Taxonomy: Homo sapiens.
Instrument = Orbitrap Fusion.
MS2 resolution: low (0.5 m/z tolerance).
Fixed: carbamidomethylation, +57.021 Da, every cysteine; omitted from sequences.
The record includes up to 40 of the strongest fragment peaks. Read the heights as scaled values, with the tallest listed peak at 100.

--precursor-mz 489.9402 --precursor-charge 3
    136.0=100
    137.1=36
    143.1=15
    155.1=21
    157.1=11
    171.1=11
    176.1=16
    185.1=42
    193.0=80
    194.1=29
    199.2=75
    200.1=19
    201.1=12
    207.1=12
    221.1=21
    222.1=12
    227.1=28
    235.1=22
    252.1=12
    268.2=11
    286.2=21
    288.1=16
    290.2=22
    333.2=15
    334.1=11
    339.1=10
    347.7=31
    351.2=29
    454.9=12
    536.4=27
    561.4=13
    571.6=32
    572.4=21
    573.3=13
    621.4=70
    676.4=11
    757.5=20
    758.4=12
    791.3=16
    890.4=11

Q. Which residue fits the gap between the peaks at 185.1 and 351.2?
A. The peaks are 166.1 apart, matching arginine (R) with a heavy SILAC label with residue mass 166.1.

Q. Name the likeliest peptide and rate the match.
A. LIVAYVDDLDR(+10)R(+10)
Confidence in the match: very high
Lower-ranked matches: none close

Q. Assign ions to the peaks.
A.
immonium Y	136.0
y_2 2+	176.1
y_1	185.1
a_2	199.2
b_2	227.1
y_4 2+	290.2
y_2-H2O	333.2
y_5 2+	347.7
y_2	351.2
y_7 2+	454.9
y_8 2+	536.4
y_4-H2O	561.4
y_9 2+	571.6
y_10 2+	621.4
y_5-H2O	676.4